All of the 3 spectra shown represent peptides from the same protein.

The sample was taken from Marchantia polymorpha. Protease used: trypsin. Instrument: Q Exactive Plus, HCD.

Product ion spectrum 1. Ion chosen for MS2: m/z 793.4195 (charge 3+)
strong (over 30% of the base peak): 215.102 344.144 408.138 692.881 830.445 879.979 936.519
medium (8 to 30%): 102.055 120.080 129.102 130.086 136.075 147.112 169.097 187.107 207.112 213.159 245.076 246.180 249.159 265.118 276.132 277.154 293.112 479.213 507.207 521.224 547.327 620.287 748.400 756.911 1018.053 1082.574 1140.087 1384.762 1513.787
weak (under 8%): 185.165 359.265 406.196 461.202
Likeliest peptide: VDEYIVFQPLDRDQIGMIVK
Est. probability: 99%
Assigned peaks: 102.055 E immonium, 120.080 F immonium, 129.102 y1-H2O, 130.086 y1-NH3, 136.075 Y immonium, 147.112 y1, 185.165 int(IV-CO), 187.107 a2, 213.159 int(IV), 215.102 b2, 245.076 int(DE), 246.180 y2, 249.159 int(YI-CO), 265.118 int(EY-CO), 276.132 int(FQ), 277.154 int(YI), 293.112 int(EY), 344.144 b3, 359.265 y3, 406.196 int(EYI), 408.138 int(DEY), 479.213 a4, 507.207 b4, 521.224 int(DEYI), 547.327 y5, 620.287 b5, 692.881 y12++, 748.400 y13-NH3++, 756.911 y13++, 830.445 y14++, 879.979 y15++, 936.519 y16++, 1018.053 y17++, 1082.574 y18++, 1140.087 y19++, 1384.762 y12

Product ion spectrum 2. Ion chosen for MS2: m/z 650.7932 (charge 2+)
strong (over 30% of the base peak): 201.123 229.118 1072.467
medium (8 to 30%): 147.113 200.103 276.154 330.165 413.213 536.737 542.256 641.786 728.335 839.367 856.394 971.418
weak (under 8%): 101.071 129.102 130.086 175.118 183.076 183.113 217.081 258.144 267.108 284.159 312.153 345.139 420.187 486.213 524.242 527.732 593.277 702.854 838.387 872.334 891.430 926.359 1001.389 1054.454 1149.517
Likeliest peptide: DLTDQWEHEK
Est. probability: 99%
Assigned peaks: 101.071 Q immonium, 129.102 y1-H2O, 130.086 y1-NH3, 147.113 y1, 201.123 a2, 217.081 int(TD), 229.118 b2, 258.144 y2-H2O, 267.108 int(EH), 276.154 y2, 312.153 b3-H2O, 330.165 b3, 345.139 int(TDQ), 413.213 y3, 420.187 y6-NH3++, 486.213 y7++, 524.242 y4-H2O, 527.732 y8-H2O++, 536.737 y8++, 542.256 y4, 593.277 y9++, 641.786 precursor-H2O++, 728.335 y5, 838.387 y6-H2O, 839.367 y6-NH3, 856.394 y6, 971.418 y7, 1054.454 y8-H2O, 1072.467 y8

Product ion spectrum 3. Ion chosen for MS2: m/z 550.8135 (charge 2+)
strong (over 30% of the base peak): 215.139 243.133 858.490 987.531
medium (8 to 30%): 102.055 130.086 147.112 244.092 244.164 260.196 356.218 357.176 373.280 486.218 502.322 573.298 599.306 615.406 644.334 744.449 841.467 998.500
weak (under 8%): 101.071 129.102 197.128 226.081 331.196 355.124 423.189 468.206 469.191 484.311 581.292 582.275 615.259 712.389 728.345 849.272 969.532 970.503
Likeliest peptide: LENELELLK
Est. probability: 99%
Assigned peaks: 102.055 E immonium, 129.102 y1-H2O, 130.086 y1-NH3, 147.112 y1, 215.139 a2, 226.081 int(EN-H2O), 243.133 b2, 244.092 int(EN), 260.196 y2, 356.218 int(LEL), 357.176 b3, 373.280 y3, 468.206 b4-H2O, 469.191 b4-NH3, 484.311 y4-H2O, 486.218 b4, 502.322 y4, 581.292 b5-H2O, 582.275 b5-NH3, 599.306 b5, 615.406 y5, 728.345 b6, 744.449 y6, 841.467 y7-NH3, 858.490 y7, 970.503 y8-NH3, 987.531 y8

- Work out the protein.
  Clp R domain-containing protein (AXG93_2528s1600, A0A176WPN8).

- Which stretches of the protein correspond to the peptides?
  LENELELLK (550-558), DLTDQWEHEK (563-572), VDEYIVFQPLDRDQIGMIVK (873-892).

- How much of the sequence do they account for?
  4% of the protein: 39 of 1006 residues.